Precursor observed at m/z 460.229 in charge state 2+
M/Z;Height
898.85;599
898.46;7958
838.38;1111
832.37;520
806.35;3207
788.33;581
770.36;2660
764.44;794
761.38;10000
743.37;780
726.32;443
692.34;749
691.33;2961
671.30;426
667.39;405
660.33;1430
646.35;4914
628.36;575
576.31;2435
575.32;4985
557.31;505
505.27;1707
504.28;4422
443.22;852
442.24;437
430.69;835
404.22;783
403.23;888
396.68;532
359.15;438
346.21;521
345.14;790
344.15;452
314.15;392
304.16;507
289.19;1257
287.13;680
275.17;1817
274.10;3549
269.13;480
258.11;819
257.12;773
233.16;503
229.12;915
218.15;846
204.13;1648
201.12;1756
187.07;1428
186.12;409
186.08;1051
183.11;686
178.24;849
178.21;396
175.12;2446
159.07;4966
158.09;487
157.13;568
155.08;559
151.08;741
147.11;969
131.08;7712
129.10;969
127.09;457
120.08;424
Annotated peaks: y1 +R 175.12 | y2 +E 304.16 | y3 +V 403.23 | y4 +T 504.28 | y5 +A 575.32 | y6 +A 646.35 | y7 +D 761.38 | b2 +SA 159.07 | b3 +D 274.10 | b4 +A 345.14 | y1-NH3 158.09 | y2-NH3 287.13 | y5-H2O 557.31 | y7-H2O 743.37 | a2 131.08 | internal TV-H2O 183.11 | internal AD 187.07 | internal TV 201.12 | internal VE 229.12 | internal ADA 258.11 | internal DAAT 359.15
Suggested sequence: SADAATVER
Confidence in the match: high, 99%
Mods: none
Explained intensity: 53%
Bond coverage: 7 of 8
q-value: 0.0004

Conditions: Sampled organism(s): Pyropia haitanensis. The proteins had been digested by trypsin. MS instrument: Orbitrap Fusion Lumos | fragmentation: HCD.